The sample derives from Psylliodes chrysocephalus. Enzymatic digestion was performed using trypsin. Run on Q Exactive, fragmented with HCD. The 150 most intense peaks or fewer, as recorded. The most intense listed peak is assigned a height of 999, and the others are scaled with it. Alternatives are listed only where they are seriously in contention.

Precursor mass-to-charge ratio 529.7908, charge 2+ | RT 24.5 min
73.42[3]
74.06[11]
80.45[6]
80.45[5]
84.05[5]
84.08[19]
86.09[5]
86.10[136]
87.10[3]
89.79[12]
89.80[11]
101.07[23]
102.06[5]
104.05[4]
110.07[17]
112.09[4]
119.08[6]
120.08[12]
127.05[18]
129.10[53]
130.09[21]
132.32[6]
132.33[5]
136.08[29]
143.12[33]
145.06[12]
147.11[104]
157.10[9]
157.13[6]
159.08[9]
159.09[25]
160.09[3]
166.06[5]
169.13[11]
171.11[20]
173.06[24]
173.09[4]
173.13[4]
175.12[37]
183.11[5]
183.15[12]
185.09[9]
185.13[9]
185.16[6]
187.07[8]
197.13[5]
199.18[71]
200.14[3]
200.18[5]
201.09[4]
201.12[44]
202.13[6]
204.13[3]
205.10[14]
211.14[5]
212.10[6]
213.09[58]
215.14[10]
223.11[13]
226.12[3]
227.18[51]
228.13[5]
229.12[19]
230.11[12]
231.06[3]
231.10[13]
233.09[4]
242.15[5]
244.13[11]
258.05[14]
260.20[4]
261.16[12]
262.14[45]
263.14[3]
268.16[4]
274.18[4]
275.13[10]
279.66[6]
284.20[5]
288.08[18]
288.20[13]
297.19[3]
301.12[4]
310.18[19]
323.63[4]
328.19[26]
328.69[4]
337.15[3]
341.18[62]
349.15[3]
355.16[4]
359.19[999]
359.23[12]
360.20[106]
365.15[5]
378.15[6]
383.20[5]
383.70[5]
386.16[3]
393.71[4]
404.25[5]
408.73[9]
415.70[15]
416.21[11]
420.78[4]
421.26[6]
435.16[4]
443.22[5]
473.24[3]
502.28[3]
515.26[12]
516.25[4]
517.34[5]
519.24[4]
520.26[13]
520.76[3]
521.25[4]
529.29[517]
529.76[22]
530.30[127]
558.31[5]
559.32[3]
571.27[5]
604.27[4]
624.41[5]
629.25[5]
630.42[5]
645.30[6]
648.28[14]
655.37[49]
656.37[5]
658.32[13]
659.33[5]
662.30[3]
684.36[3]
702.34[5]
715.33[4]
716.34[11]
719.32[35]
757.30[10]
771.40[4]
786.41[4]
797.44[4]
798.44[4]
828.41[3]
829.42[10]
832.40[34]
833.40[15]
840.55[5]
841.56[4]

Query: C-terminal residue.
Lysine, symbol K.

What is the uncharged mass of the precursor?
Evaluating 2 × (m/z − 1.00728) gives 1057.567 Da.

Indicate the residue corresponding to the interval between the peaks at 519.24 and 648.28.
The gap is 129.04, which matches glutamate (E), residue mass 129.04.

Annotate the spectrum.
147.11 y1 | 261.16 y2 | 519.24 y4 | 648.28 y5 | 719.32 y6 | 832.40 y7 | 473.24 y8++ | 227.18 b2 | 129.10 y1-H2O | 130.09 y1-NH3 | 244.13 y2-NH3 | 199.18 a2 | 84.05 imm E-H2O | 84.08 imm K-NH3 | 86.10 imm L/I | 102.06 imm E | 87.10 imm L/I M+1 | 200.18 a2 M+1 | 833.40 y7 M+1

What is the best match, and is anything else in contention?
LLIAEEENK
Est. probability: 0.99
Competing matches: nothing close

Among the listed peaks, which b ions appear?
b2.